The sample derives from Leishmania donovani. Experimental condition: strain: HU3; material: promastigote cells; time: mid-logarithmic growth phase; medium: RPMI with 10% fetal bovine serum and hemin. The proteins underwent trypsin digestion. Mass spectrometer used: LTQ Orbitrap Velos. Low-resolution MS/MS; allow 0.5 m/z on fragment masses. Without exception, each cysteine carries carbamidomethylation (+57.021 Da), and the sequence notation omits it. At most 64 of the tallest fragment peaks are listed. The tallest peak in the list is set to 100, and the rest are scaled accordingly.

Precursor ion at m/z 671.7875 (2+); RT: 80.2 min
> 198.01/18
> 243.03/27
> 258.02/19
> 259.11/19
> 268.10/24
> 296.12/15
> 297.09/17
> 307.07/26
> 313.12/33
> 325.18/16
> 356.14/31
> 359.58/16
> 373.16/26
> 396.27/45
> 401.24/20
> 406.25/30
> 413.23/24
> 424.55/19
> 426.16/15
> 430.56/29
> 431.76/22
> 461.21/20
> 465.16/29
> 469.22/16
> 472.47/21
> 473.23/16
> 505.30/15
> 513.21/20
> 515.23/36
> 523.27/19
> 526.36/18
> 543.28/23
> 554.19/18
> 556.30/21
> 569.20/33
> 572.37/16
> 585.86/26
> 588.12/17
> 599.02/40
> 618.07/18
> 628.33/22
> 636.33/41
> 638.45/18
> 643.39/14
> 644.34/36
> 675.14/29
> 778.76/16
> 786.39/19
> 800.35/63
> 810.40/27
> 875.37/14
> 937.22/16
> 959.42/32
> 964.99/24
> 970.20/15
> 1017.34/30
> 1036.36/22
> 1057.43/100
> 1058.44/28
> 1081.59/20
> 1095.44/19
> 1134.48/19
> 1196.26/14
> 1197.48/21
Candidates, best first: {"GDLPCCAYVCK": "99%"}
Chemical formula: C55H87N15O18S3
Monoisotopic mass: 1341.5516 Da
Mass error: +6.6 ppm
Bond coverage: 7 of 10
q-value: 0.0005
Observed mass: 1341.560 Da
Order not fixed by the main ion series: P4-C5, C6-A7, C10-K11
Assigned peaks: 1057.43 is y8, 800.35 is y6, 569.20 is y4, 406.25 is y3, 1058.44 is y8+i, 307.07 is y2, 585.86 is y9(2+), 268.10 is b3-H2O, 543.28 is b5, 1036.36 is b9, 937.22 is b8, 643.39 is y10(2+)